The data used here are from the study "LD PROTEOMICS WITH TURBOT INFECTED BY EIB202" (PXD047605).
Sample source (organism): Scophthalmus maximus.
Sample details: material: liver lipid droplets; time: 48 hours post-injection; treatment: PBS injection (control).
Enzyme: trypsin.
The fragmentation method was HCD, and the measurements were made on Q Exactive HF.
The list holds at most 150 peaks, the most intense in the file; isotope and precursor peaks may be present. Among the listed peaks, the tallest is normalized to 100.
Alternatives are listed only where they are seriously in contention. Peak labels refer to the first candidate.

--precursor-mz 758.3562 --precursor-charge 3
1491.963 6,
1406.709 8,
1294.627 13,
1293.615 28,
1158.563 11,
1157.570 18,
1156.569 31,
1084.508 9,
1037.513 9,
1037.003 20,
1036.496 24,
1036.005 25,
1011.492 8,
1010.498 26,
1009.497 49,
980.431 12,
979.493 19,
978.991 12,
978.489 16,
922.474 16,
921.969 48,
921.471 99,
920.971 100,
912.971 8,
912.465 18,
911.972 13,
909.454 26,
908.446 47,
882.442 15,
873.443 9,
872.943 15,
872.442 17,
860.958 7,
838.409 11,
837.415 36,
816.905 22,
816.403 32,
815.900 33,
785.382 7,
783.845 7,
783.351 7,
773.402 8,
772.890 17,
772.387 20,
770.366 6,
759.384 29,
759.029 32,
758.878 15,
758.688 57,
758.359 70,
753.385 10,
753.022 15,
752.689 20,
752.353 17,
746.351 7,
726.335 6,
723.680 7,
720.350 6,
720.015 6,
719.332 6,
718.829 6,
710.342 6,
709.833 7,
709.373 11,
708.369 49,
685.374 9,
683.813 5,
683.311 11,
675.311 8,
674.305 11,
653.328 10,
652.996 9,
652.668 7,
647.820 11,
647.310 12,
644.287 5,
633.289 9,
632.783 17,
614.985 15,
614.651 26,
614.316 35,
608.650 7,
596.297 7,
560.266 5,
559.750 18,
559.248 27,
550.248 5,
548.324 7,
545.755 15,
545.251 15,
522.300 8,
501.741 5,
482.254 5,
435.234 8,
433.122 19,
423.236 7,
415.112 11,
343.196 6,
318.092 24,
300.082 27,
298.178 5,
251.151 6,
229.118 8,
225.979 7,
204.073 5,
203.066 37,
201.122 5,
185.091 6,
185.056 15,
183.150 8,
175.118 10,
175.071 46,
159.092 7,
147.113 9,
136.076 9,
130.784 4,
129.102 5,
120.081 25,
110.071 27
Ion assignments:
y1+ 175.118
y3+ 423.236
y4+ 522.300
y6+ 708.369
y7+ 837.415
y8+ 908.446
y9+ 1009.497
y10+ 1156.569
y11+ 1293.615
y11++ 647.310
y12+ 1406.709
y13++ 772.387
y14++ 815.900
y15++ 872.442
y16++ 920.971
y17++ 978.489
y18++ 1036.005
y19+++ 720.015
b2+ 203.066
b3+ 318.092
b4+ 433.122
b9+ 980.431
b10++ 559.248
b11++ 632.783
b12++ 683.311
b13++ 718.829
b14++ 783.351
y16-H2O++ 911.972
y16-NH3++ 912.465
b2-H2O+ 185.056
b3-H2O+ 300.082
b4-H2O+ 415.112
b10-H2O++ 550.248
b12-H2O++ 674.305
b13-H2O++ 709.833
a2+ 175.071
precursor-H2O+++ 752.353
precursor+++ 758.359
LS internal 201.122
EV internal 229.118
HI internal 251.151
PLS internal 298.178
PLSH internal 435.234
PLSHI internal 548.324
PLSHIH internal 685.374
immonium H 110.071
immonium F 120.081
b10++ 13C 559.750
b11++ 13C 633.289
b12++ 13C 683.813
y6+ 13C 709.373
b13++ 13C 719.332
y19+++ 13C 720.350
precursor-H2O+++ 13C 752.689
precursor-H2O+++ 13C2 753.022
precursor+++ 13C 758.688
precursor+++ 13C2 759.029
y13++ 13C 772.890
y14++ 13C 816.403
y14++ 13C2 816.905
y15++ 13C 872.943
y15++ 13C2 873.443
y8+ 13C 909.454
y16-NH3++ 13C 912.971
y16++ 13C 921.471
y16++ 13C2 921.969
y16++ 13C3 922.474
y17++ 13C 978.991
y17++ 13C2 979.493
y9+ 13C 1010.498
y10+ 13C 1157.570
y11+ 13C 1294.627
Interpretation: DSDDPLSHIHFTAEGEVTFR
Confidence: 99%
PTMs: none | Chemical formula: C99H145N27O35 | Mass error: +3.1 ppm | Residues whose order the peaks leave open: G15-E16, T18-F19